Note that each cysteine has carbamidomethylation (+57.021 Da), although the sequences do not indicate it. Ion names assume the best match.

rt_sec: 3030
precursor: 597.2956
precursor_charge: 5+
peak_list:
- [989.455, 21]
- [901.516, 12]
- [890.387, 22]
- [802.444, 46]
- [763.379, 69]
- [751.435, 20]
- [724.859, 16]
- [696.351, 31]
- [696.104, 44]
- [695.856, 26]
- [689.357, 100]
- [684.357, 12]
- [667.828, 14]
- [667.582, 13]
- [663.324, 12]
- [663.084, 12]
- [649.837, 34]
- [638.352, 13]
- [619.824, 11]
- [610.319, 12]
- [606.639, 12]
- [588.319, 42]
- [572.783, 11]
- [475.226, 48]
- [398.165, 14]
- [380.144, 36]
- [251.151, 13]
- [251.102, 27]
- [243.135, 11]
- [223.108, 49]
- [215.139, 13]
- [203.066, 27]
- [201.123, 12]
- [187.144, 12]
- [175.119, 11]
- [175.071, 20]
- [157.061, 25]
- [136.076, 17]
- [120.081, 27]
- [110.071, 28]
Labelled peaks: none made
Putative peptide: unknown
Precursor neutral mass: 2981.442 Da

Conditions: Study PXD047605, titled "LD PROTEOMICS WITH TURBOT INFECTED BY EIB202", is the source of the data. Origin (species): Scophthalmus maximus. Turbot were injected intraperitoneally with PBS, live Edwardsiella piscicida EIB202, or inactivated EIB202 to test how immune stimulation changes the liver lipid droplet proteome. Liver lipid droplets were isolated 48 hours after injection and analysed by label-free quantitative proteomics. The sample: material: liver lipid droplets; time: 48 hours post-injection; treatment: PBS injection (control). Cleavage enzyme: trypsin. Note that the data were acquired on Q Exactive HF with HCD fragmentation.